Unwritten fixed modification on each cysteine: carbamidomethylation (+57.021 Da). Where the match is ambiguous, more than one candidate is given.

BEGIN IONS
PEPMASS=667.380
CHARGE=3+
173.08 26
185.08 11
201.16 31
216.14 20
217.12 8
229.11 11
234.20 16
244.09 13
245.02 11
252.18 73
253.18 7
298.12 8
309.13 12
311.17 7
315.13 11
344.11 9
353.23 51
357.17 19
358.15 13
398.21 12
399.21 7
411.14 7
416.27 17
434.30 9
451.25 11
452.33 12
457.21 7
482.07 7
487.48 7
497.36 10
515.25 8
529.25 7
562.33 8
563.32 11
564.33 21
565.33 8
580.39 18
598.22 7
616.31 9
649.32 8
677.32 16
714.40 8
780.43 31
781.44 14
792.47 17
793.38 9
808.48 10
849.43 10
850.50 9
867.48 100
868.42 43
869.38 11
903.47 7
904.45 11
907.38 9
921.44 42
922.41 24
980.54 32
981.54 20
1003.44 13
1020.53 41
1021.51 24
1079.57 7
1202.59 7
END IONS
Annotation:
m/z 252.18: y2+ +PK(+8)
m/z 353.23: y3+ +T
m/z 452.33: y4+ +V
m/z 580.39: y5+ +Q
m/z 780.43: y7+ +LS
m/z 867.48: y8+ +S
m/z 980.54: y9+ +I
m/z 1079.57: y10+ +V
m/z 451.25: b4+
m/z 564.33: b5+ +I
m/z 677.32: b6+ +L
m/z 792.47: b7+ +D
m/z 921.44: b8+ +E
m/z 1020.53: b9+ +V
m/z 234.20: y2-H2O+
m/z 562.33: y5-H2O+
m/z 563.32: y5-NH3+
m/z 649.32: y6-H2O+
m/z 849.43: y8-H2O+
m/z 903.47: b8-H2O+
m/z 904.45: b8-NH3+
m/z 1202.59: b11-H2O+
m/z 434.30: y4-H2O+ or y8++
m/z 565.33: b5+ isotope
m/z 781.44: y7+ isotope
m/z 793.38: b7+ isotope
m/z 868.42: y8+ isotope
m/z 922.41: b8+ isotope
m/z 981.54: y9+ isotope
m/z 1021.51: b9+ isotope
Proposed peptide: AK(+8)NEILDEVISLSQVTPK(+8)
Confidence in the match: 0.99
Lower-ranked matches: nothing close
Modifications: a heavy SILAC label on K2 and a heavy SILAC label on K18
Matched intensity: 65%
Organism: Homo sapiens

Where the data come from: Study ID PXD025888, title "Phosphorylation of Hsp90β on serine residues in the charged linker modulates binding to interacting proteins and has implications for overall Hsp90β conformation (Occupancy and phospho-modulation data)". The sample was obtained from Homo sapiens. For these measurements the instrument was Orbitrap Fusion. Fragment m/z values are accurate only to about 0.5.